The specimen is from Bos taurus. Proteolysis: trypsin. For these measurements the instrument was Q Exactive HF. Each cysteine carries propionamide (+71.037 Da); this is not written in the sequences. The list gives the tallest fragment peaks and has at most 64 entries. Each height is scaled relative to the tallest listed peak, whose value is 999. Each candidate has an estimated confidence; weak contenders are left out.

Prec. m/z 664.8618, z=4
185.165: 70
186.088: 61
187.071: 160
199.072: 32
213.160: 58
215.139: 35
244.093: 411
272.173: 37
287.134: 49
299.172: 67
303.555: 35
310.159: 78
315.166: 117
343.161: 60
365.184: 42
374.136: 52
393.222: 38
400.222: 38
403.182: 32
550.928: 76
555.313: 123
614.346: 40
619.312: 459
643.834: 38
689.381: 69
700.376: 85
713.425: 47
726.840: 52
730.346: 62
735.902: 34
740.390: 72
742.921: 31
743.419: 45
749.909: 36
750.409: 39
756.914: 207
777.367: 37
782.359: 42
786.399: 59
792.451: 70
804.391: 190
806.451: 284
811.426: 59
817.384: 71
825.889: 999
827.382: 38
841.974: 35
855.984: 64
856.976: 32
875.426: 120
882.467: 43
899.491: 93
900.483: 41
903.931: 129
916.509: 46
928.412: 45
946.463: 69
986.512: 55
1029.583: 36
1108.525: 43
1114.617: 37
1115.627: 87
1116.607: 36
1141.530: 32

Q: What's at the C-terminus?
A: That is lysine (K).

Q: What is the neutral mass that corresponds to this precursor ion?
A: From (m/z − 1.00728) × 4 we get 2655.418 Da.

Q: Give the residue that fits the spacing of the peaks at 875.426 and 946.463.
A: The two peaks differ by 71.037; this matches alanine (A), residue mass 71.037.

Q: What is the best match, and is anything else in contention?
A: TANLKEEISKGDILVVAAGQPEM[Oxidation]VK
Certainty: 0.99

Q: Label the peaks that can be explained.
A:
- y(5), 619.312
- b(15)²⁺, 806.451
- b(14)²⁺, 756.914
- y(7), 804.391
- y(5)-CH4SO, 555.313
- y(8), 875.426
- b(8), 899.491
- b(13)²⁺, 700.376
- y(5)²⁺, 310.159
- y(7)-CH4SO, 740.390
- y(9), 946.463
- int(ANL), 299.172
- b(16)²⁺, 855.984
- y(6)-NH3, 730.346
- y(8)-CH4SO, 811.426
- b(7), 786.399
- b(9), 986.512
- int(PEM[Oxidation]), 374.136
- b(3), 287.134
- b(8)-NH3, 882.467
- y(6)-H2O²⁺, 365.184
- b(12)²⁺, 643.834
- b(4), 400.222
- y(3), 393.222
- b(10), 1114.617

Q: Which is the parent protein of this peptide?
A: C-1-tetrahydrofolate synthase, cytoplasmic (MTHFD1, A4FUD0), residues 199 to 223.

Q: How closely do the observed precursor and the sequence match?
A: The calculated m/z equals 664.8611; accordingly, the error equals +1.0 ppm.

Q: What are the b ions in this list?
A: b3, b4, b7, b8, b9, b10, b12, b13, b14, b15 and b16.

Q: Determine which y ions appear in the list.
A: y3, y5, y7, y8 and y9.